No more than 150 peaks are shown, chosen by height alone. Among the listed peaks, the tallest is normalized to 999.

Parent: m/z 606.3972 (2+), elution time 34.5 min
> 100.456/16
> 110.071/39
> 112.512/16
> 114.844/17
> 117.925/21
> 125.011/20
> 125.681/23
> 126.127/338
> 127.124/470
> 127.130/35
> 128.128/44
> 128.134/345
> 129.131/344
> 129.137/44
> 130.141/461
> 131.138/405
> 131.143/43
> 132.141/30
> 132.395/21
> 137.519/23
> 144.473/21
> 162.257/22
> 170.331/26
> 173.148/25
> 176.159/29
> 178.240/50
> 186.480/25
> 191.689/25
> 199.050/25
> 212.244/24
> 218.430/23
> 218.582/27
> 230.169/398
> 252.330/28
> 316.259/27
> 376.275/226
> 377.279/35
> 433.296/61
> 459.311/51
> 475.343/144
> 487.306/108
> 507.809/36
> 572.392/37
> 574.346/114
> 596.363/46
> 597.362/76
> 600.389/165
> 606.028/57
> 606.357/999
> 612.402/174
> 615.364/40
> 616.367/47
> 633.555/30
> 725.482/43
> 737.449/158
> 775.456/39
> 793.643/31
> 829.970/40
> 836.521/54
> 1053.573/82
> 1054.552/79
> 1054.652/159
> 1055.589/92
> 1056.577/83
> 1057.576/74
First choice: [TMT6plex]-GSLIHVK[TMT6plex]
Estimated probability: 0.80
Next best: something else (0.20)
Measured neutral mass: 1210.780 Da
Annotated peaks: immonium H (110.071), tag reporter (126.127), tag reporter (127.124), tag reporter (127.130), tag reporter (128.128), tag reporter (128.134), tag reporter (129.131), tag reporter (129.137), tag reporter (130.141), tag reporter (131.138), tag reporter (131.143), tag reporter isotope (132.141), whole tag (230.169), y1 (376.275), y1 isotope (377.279), a3 (459.311), y2 (475.343), b3 (487.306), a4 (572.392), b4 (600.389), y3 (612.402), y4 (725.482), b5 (737.449), b6 (836.521)

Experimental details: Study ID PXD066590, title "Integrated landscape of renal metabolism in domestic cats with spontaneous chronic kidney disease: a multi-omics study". Source organism: Felis catus. Conditions of this sample: material: kidney cortex. Protein digestion was performed with trypsin. Run on Orbitrap Fusion Lumos.